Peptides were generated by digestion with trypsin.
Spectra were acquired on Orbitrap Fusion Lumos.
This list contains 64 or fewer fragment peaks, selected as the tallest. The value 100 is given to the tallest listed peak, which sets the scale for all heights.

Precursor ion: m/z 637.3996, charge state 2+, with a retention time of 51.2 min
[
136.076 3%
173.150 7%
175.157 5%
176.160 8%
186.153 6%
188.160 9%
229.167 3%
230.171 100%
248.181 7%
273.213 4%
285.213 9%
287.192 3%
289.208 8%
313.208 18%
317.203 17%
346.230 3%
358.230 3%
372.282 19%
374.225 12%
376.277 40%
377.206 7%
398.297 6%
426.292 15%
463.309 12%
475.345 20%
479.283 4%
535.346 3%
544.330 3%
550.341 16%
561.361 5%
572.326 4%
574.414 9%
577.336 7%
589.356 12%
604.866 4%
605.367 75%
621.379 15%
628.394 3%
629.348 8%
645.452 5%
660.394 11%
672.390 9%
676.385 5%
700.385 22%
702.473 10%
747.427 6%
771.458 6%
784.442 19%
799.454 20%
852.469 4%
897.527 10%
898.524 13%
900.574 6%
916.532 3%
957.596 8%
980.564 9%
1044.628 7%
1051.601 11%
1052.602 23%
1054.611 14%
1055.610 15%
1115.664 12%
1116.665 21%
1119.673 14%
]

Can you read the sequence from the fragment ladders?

For the precursor at m/z 637.3996 in charge state 2+, the neutral mass is 1272.785 Da.

y-ion series, C-terminus onward, starting at 19.018 (water plus a proton):
y1 376.277: +357.259 = K(+229.16)
y2 475.345: +99.068 = V
y3 574.414: +99.069 = V
y4 645.452: +71.038 = A
y5 702.473: +57.021 = G
y7 900.574: +198.101 = tentatively P + T, order unknown
y8 957.596: +57.022 = G
The gap from the last y ion to the whole peptide (MH+) is 316.20, which corresponds to S with the terminal +229.16

b ions: N-terminus first, starting mass one proton (1.007):
b1 317.203: +316.196 = S with the terminal +229.16
b2 374.225: +57.022 = G
b4 572.326: +198.101 = tentatively P + T, order unknown
b5 629.348: +57.022 = G
b6 700.385: +71.037 = A
b7 799.454: +99.069 = V
b8 898.524: +99.070 = V
MH+ - H2O - last b ion: 357.26 = K(+229.16)

These singly charged ions give only part of the sequence: [TMT6plex]-SG[198.101 Da]GAVVK[TMT6plex].

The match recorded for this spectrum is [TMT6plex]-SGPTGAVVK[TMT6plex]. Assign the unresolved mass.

Gap 198.101 -> PT (198.100)
Peptide mass: 1272.781 Da (calculated).

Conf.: 99%
Peaks accounted for: whole tag at 230.171, y1 at 376.277, b6 at 700.385, b7 at 799.454, y2 at 475.345, b1 at 317.203, b8 at 898.524, b2 at 374.225, y5 at 702.473, y3 at 574.414, a6 at 672.390, a1 at 289.208, y8 at 957.596, b5 at 629.348, y7 at 900.574, a7 at 771.458, y4 at 645.452, b4 at 572.326, a2 at 346.230, precursor-H2O^2+ at 628.394, a4 at 544.330
Probably co-isolated: [TMT6plex]-M[Oxidation]IYASSK[TMT6plex]/2 at m/z 637.37, with y2 at 463.309, y3 at 550.341, y4 at 621.379, y5 at 784.442, y6 at 897.527